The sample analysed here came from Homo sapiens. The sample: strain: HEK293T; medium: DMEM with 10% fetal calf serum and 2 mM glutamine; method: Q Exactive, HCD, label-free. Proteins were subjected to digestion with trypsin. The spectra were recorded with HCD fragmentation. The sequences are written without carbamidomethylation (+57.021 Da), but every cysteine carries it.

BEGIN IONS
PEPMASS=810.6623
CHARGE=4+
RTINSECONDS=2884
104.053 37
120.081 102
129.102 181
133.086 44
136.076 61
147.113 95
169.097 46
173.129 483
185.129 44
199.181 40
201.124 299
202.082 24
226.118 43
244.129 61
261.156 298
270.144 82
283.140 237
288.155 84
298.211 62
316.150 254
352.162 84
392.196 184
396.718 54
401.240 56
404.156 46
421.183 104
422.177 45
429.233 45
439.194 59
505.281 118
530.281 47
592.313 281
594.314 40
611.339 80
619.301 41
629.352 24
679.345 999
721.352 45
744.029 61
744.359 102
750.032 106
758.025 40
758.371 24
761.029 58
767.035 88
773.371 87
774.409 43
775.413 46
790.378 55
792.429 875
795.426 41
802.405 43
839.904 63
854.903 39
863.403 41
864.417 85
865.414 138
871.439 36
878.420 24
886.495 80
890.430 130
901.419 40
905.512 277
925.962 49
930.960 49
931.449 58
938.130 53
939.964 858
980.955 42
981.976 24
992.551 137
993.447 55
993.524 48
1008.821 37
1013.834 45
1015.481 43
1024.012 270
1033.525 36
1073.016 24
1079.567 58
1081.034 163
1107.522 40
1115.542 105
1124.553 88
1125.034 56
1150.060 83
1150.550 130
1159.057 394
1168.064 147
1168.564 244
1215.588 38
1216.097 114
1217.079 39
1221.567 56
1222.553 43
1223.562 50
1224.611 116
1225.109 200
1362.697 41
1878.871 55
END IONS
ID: SLDLTVKEPSNESNGHAVPANSSLLSSLMNK
Conf.: near certain
Modifications: none
Elemental formula: C136H227N39O50S
Calculated mass: 3238.6140 Da
Precursor mass error: +1.9 ppm
Intensity explained: 73%
Bond coverage: 19 of 30
Protein's organism: Homo sapiens
Residues the ladder does not order: S1-L2, K7-E8, P9-A17, P19-A20
Peaks accounted for:
* 104.053 = M immonium
* 129.102 = y1-H2O
* 147.113 = y1
* 169.097 = PA internal
* 173.129 = a2
* 201.124 = b2
* 202.082 = SN internal
* 244.129 = y2-NH3
* 261.156 = y2
* 283.140 = PAN internal
* 288.155 = a3
* 316.150 = b3
* 392.196 = y3
* 396.718 = y7^2
* 401.240 = a4
* 429.233 = b4
* 505.281 = y4
* 530.281 = b5
* 592.313 = y5
* 611.339 = b6-H2O
* 629.352 = b6
* 679.345 = y6
* 750.032 = b22^3
* 792.429 = y7
* 886.495 = b8
* 890.430 = b17^2
* 905.512 = y8
* 930.960 = b18-H2O^2
* 931.449 = b18-NH3^2
* 939.964 = b18^2
* 992.551 = y9
* 1013.834 = y29^3
* 1024.012 = b20^2
* 1081.034 = b21^2
* 1115.542 = b22-H2O^2
* 1124.553 = b22^2
* 1159.057 = b23-H2O^2
* 1168.064 = b23^2
* 1168.564 = y23-H2O^2
* 1215.588 = b24-H2O^2
* 1216.097 = b24-NH3^2
* 1224.611 = b24^2
* 1225.109 = b24^2 iso1